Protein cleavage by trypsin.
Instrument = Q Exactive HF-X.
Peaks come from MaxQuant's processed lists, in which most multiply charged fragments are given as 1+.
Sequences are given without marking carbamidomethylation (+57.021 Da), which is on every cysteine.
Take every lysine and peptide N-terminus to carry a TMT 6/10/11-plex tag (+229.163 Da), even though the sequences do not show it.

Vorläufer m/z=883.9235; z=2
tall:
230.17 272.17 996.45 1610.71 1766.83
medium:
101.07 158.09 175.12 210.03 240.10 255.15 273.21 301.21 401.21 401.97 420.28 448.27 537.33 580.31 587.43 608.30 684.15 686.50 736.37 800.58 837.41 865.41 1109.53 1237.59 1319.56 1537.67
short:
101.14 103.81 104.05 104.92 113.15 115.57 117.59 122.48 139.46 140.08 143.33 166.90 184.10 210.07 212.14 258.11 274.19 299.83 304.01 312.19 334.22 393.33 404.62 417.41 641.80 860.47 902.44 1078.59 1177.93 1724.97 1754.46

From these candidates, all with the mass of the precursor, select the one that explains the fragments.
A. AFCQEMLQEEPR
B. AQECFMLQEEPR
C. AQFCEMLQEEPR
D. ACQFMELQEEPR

AFCQEMLQEEPR, labeled A. Per candidate, the matched b and y ions number 13 for A, 9 for B, 10 for C and 8 for D.

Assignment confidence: 0.99
Fragment matches: 101.07 = Imm-Q, 104.05 = Imm-M, 158.09 = y1-NH3, 175.12 = y1, 230.17 = intact tag, 240.10 = internal-QE-H2O, 255.15 = y2-NH3, 258.11 = internal-QE, 272.17 = y2, 273.21 = a1, 301.21 = b1, 401.21 = y3, 420.28 = a2, 448.27 = b2, 580.31 = a3, 608.30 = b3, 736.37 = b4, 837.41 = a5, 865.41 = b5, 902.44 = y7, 996.45 = b6, 1109.53 = b7, 1237.59 = b8, 1319.56 = y10, 1766.83 = parent